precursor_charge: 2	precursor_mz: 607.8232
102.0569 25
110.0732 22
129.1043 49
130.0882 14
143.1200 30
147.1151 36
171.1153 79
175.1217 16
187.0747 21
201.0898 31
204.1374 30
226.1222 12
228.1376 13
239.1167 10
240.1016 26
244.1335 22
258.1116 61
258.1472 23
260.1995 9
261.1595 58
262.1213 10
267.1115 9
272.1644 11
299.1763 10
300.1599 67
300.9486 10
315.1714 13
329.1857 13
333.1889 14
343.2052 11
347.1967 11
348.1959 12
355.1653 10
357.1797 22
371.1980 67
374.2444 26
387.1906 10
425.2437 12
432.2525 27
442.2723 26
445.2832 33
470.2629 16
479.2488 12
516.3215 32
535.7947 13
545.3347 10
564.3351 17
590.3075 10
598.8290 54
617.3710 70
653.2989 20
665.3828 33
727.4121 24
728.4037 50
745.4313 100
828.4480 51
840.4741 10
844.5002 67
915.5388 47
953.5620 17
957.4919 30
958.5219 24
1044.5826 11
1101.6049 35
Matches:
* SGLEYTFNKR 0.90
PTMs: none
Backbone bonds with an ion: 6 of 9
Measured neutral mass: 1213.632 Da
Residues the ladder does not order: S1-G2, F7-K9
Fragment annotation:
828.4480	y6
665.3828	y5
957.4919	y7
102.0569	imm. E
258.1472	b3
564.3351	y4
175.1217	y1
333.1889	y5 2+
535.7947	y8 2+
479.2488	y7 2+
387.1906	b4
Another precursor seems to contribute: LGEAVQTAALNK [z=2] - y1 147.1151, b2 171.1153, y2 261.1595, b3 300.1599, b4 371.1980, y3 374.2444, y4 445.2832, y5 516.3215, y6 617.3710, y7 745.4313, y8 844.5002, y9 915.5388, y10 1044.5826, y11 1101.6049

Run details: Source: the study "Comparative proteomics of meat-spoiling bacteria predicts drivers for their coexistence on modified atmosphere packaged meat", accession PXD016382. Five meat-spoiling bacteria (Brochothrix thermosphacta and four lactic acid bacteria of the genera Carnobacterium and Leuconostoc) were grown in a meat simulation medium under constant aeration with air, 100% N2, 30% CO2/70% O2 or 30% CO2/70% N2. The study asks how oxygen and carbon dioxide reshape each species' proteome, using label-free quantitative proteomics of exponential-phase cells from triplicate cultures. Conditions of this sample: material: bacterial cells; medium: meat simulation medium; time: exponential growth phase. Peptides were produced with trypsin as the protease. Instrument: Q Exactive HF-X (fragmentation by HCD).